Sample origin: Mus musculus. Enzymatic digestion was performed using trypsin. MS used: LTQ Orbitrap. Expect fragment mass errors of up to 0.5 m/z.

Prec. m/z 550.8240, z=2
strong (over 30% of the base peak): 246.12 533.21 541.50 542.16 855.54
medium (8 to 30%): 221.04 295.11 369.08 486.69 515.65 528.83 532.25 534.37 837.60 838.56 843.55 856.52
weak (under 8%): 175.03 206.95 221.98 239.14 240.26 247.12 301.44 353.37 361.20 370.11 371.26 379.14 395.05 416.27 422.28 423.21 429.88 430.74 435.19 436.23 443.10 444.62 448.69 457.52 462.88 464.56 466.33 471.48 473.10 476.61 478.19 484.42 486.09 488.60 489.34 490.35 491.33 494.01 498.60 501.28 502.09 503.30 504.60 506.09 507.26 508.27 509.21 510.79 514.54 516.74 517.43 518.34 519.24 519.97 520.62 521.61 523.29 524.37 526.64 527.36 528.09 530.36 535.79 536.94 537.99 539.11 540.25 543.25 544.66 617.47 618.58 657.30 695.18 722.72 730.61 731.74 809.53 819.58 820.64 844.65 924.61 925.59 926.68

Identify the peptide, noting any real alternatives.
EKLLQKDAR
Match confidence: 0.99

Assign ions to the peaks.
{"175.03": "y1", "246.12": "y2", "361.20": "y3", "489.34": "y4", "617.47": "y5", "843.55": "y7", "486.69": "y8++", "484.42": "b4", "855.54": "b7", "926.68": "b8", "240.26": "b2-H2O", "466.33": "b4-H2O", "837.60": "b7-H2O", "542.16": "p-H2O++", "618.58": "y5 isotope", "844.65": "y7 isotope", "856.52": "b7 isotope"}

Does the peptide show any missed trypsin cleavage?
2 (after K2 and K6).